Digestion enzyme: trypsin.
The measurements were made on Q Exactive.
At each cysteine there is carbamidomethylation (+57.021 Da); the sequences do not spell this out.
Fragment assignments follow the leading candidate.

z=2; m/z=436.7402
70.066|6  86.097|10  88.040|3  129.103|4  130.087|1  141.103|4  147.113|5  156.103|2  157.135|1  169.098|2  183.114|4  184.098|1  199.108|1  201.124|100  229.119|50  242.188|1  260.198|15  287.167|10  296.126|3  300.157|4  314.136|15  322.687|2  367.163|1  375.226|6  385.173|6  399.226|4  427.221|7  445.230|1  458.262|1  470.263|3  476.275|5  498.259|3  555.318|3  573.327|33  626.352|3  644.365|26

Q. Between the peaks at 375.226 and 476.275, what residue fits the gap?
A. It works out to 101.049, which fits threonine (T) (residue mass 101.048).

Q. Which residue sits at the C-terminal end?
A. That is lysine (K).

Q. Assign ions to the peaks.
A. imm P (70.066), imm L/I (86.097), a1 (88.040), y1-H2O (129.103), y1-NH3 (130.087), internal AP-CO (141.103), y1 (147.113), internal AP (169.098), internal PT (199.108), a2 (201.124), b2 (229.119), y2-H2O (242.188), y2 (260.198), y5 2+ (287.167), internal PTD-H2O (296.126), b3 (300.157), internal PTD (314.136), y6 2+ (322.687), y3 (375.226), internal APTD (385.173), internal PTDL (427.221), y4-H2O (458.262), a5 (470.263), y4 (476.275), b5 (498.259), y5-H2O (555.318), y5 (573.327), y6-H2O (626.352), y6 (644.365)

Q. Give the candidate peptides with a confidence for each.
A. DLAPTDLK 0.99

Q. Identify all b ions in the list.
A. b2, b3 and b5.